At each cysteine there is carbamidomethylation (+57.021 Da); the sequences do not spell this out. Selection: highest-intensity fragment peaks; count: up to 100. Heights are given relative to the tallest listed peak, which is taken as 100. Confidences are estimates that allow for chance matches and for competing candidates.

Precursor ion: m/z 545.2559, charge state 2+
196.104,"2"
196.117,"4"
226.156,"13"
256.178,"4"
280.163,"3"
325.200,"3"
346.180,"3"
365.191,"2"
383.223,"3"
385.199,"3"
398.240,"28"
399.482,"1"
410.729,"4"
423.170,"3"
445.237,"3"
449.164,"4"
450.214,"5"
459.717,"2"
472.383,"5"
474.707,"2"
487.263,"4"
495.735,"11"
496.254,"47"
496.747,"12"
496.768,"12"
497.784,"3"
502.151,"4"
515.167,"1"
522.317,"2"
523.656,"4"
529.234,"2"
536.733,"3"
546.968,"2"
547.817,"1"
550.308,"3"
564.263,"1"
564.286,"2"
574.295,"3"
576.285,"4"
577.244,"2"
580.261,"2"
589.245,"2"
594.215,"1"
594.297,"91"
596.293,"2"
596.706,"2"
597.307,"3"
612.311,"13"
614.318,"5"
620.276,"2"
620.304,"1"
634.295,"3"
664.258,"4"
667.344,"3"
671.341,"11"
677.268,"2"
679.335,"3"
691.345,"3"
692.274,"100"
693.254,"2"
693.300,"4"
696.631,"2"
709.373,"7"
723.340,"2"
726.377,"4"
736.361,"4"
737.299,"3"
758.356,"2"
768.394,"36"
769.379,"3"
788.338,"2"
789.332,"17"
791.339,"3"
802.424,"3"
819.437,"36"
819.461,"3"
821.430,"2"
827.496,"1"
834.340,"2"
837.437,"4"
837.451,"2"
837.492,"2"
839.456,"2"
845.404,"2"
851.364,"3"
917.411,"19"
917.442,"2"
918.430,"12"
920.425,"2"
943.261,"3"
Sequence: RVS[Phospho]GPDPKPG
P(correct): 99%
Modified residues: phosphorylation on S3
Elemental formula: C43H73N14O17P
Monoisotopic mass: 1088.5016 Da
Precursor mass error: -4.0 ppm
Matched intensity: 51%
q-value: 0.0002
Precursor neutral mass: 1088.497 Da
Residues the ladder does not order: R1-V2, G4-P5, P9-G10
Peak annotations:
398.240 y4
667.344 y7
834.340 y8
256.178 b2
423.170 b3
577.244 b5
692.274 b6
789.332 b7
917.411 b8
736.361 y8-H3PO4
325.200 b3-H3PO4
594.297 b6-H3PO4
691.345 b7-H3PO4
346.180 b7-H3PO4 2+
819.437 b8-H3PO4
450.214 b8-H2O 2+
226.156 internal PK

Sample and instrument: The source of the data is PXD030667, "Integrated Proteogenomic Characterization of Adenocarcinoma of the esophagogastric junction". Sample organism: Homo sapiens. Cleaved with trypsin. Instrument: autoflex.